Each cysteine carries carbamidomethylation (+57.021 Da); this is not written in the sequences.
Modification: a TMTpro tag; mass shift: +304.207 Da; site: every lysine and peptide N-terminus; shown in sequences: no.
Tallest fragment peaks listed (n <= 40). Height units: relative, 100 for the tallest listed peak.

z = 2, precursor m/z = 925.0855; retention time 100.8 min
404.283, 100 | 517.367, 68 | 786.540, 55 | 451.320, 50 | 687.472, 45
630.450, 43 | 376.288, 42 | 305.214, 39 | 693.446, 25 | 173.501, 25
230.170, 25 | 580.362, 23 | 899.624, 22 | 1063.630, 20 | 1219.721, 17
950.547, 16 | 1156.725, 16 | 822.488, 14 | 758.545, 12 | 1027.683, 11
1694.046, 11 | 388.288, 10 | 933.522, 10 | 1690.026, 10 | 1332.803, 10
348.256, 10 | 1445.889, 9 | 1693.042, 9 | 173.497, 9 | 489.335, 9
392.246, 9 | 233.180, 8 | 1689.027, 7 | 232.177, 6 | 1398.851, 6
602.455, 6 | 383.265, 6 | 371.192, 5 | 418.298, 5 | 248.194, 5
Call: VLLGVIQELEK
P(correct): 0.99
Modified residues: only the fixed ones | Calculated monoisotopic mass: 1848.1581 Da | Mass error: -0.9 ppm | Matched intensity: 81% | Cleavages seen: 10 of 10 | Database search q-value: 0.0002 | Measured neutral mass: 1848.156 Da
Peak labels:
- 451.320: y1
- 580.362: y2
- 693.446: y3
- 822.488: y4
- 950.547: y5
- 1063.630: y6
- 1219.721: y8
- 1332.803: y9
- 1445.889: y10
- 404.283: b1
- 517.367: b2
- 630.450: b3
- 687.472: b4
- 786.540: b5
- 899.624: b6
- 1027.683: b7
- 1156.725: b8
- 1398.851: b10
- 933.522: y5-NH3
- 376.288: a1
- 602.455: a3
- 758.545: a5
- 371.192: internal-IQE
- 383.265: internal-LLGV
- 305.214: tag ion

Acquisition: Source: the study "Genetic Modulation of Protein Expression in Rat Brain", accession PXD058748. Organism(s): Rattus norvegicus. Sample conditions: material: whole brain. Proteolytic enzyme: trypsin. The mass spectrometer used was Orbitrap Fusion, with HCD as the fragmentation method.